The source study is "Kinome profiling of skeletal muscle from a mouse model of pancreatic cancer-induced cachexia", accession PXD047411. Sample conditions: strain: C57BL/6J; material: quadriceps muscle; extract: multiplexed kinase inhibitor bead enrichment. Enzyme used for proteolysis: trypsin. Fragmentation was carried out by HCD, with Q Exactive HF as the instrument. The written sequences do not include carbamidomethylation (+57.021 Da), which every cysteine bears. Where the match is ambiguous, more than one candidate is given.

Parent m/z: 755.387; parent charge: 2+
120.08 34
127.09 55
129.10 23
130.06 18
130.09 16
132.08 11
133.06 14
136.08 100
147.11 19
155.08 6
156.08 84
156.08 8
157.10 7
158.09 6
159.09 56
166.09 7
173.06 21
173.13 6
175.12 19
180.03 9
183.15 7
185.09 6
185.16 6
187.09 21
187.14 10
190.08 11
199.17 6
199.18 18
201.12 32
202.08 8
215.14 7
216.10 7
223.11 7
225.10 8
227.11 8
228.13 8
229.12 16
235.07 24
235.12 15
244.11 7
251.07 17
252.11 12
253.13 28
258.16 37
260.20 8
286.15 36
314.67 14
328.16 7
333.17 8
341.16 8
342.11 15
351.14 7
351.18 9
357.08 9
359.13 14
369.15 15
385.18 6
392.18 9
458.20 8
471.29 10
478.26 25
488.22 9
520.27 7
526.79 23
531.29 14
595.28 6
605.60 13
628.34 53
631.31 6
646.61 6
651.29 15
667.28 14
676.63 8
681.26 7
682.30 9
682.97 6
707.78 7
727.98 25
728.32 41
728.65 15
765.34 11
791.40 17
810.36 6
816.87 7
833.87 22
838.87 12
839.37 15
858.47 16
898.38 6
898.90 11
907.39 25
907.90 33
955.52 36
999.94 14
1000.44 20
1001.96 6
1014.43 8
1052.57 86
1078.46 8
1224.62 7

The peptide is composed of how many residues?
13 residues in total.

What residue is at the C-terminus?
K = lysine.

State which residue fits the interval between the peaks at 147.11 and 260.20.
A difference of 113.09 is observed; it matches leucine or isoleucine (L/I), residue mass 113.08.

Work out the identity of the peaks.
y1 +K 147.11 | y2 +L 260.20 | y7 858.47 | y8 +P 955.52 | y8(2+) 478.26 | y9 +P 1052.57 | y9(2+) 526.79 | y11 +GD 1224.62 | b2 +VW 286.15 | b4 +GD 458.20 | y1-H2O 129.10 | y1-NH3 130.09 | a2 258.16 | internal WGD 359.13 | internal PPPEV 520.27 | Imm-W 159.09

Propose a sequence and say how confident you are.
VWGDPPPEVSWLK
Assignment confidence: secure, 99%